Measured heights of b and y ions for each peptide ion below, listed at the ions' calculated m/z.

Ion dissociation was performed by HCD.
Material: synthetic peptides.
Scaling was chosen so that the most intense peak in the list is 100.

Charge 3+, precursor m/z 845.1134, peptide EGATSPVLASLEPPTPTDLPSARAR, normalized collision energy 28
> 175.119 = 2 <y1>
> 187.071 = 6 <b2>
> 246.156 = 1 <y2>
> 258.108 = 6 <b3>
> 329.193 = 2 <y6^2>
> 359.156 = 3 <b4>
> 385.735 = 5 <y7^2>
> 446.188 = 5 <b5>
> 542.299 = 5 <y10^2>
> 592.823 = 1 <y11^2>
> 641.349 = 4 <y12^2>
> 642.309 = 2 <b7>
> 657.379 = 3 <y6>
> 689.875 = 89 <y13^2>
> 754.397 = 14 <y14^2>
> 755.393 = 7 <b8>
> 770.463 = 25 <y7>
> 810.939 = 12 <y15^2>
> 826.430 = 2 <b9>
> 854.455 = 42 <y16^2>
> 885.490 = 1 <y8>
> 889.973 = 44 <y17^2>
> 946.515 = 38 <y18^2>
> 996.050 = 9 <y19^2>
> 1044.576 = 100 <y20^2>
> 1083.591 = 2 <y10>
> 1088.092 = 23 <y21^2>
> 1138.616 = 14 <y22^2>
> 1155.589 = 1 <b12>
> 1174.134 = 3 <y23^2>
> 1202.645 = 2 <y24^2>
> 1281.691 = 1 <y12>
> 1378.744 = 6 <y13>

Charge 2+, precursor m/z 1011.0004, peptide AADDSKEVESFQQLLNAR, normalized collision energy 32
> 143.081 = 8 <b2>
> 175.119 = 14 <y1>
> 246.156 = 10 <y2>
> 258.108 = 9 <b3>
> 360.199 = 26 <y3>
> 373.135 = 13 <b4>
> 460.167 = 23 <b5>
> 473.283 = 25 <y4>
> 586.367 = 19 <y5>
> 588.262 = 15 <b6>
> 714.426 = 22 <y6>
> 717.305 = 51 <b7>
> 718.320 = 8 <b13^2>
> 781.420 = 19 <y13^2>
> 816.373 = 28 <b8>
> 824.936 = 25 <y14^2>
> 842.484 = 27 <y7>
> 882.450 = 10 <y15^2>
> 939.963 = 9 <y16^2>
> 945.416 = 13 <b9>
> 975.482 = 3 <y17^2>
> 989.553 = 28 <y8>
> 1032.448 = 5 <b10>
> 1076.585 = 79 <y9>
> 1179.516 = 4 <b11>
> 1205.627 = 100 <y10>
> 1304.696 = 78 <y11>
> 1307.575 = 4 <b12>
> 1433.738 = 78 <y12>
> 1548.718 = 2 <b14>
> 1561.833 = 11 <y13>
> 1648.865 = 6 <y14>
> 1661.802 = 2 <b15>
> 1763.892 = 1 <y15>
> 1775.845 = 2 <b16>
> 1846.882 = 1 <b17>

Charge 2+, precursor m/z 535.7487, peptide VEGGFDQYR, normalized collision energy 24
> 175.119 = 4 <y1>
> 229.118 = 45 <b2>
> 286.140 = 3 <b3>
> 338.182 = 4 <y2>
> 343.161 = 2 <b4>
> 364.672 = 1 <y5^2>
> 393.182 = 1 <y6^2>
> 421.693 = 3 <y7^2>
> 466.241 = 5 <y3>
> 486.215 = 5 <y8^2>
> 490.230 = 1 <b5>
> 581.268 = 11 <y4>
> 605.257 = 1 <b6>
> 728.336 = 5 <y5>
> 733.315 = 1 <b7>
> 785.358 = 7 <y6>
> 842.379 = 100 <y7>
> 971.422 = 17 <y8>

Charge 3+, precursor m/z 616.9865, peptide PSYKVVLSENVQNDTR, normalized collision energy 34
> 175.119 = 44 <y1>
> 185.092 = 14 <b2>
> 276.167 = 100 <y2>
> 348.155 = 7 <b3>
> 366.685 = 6 <y6^2>
> 391.194 = 14 <y3>
> 476.250 = 19 <b4>
> 502.277 = 7 <b9^2>
> 505.237 = 47 <y4>
> 559.298 = 17 <b10^2>
> 575.319 = 17 <b5>
> 633.295 = 95 <y5>
> 674.387 = 23 <b6>
> 687.355 = 9 <y12^2>
> 732.363 = 33 <y6>
> 787.471 = 18 <b7>
> 846.406 = 41 <y7>
> 1003.546 = 14 <b9>
> 1062.481 = 18 <y9>
> 1117.589 = 9 <b10>
> 1175.565 = 9 <y10>
> 1274.634 = 6 <y11>

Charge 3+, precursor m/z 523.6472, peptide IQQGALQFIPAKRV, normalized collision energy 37
> 118.086 = 1 <y1>
> 237.163 = 1 <y4^2>
> 242.150 = 28 <b2>
> 274.187 = 4 <y2>
> 285.690 = 17 <y5^2>
> 370.208 = 11 <b3>
> 402.282 = 3 <y3>
> 415.766 = 1 <y7^2>
> 427.230 = 1 <b4>
> 473.319 = 6 <y4>
> 479.795 = 2 <y8^2>
> 498.267 = 9 <b5>
> 536.337 = 2 <y9^2>
> 570.372 = 100 <y5>
> 571.856 = 1 <y10^2>
> 600.367 = 2 <y11^2>
> 611.351 = 3 <b6>
> 664.396 = 1 <y12^2>
> 683.456 = 13 <y6>
> 739.410 = 2 <b7>
> 830.525 = 19 <y7>
> 886.478 = 1 <b8>
> 958.583 = 10 <y8>
> 1071.667 = 4 <y9>
> 1142.704 = 1 <y10>
> 1199.726 = 2 <y11>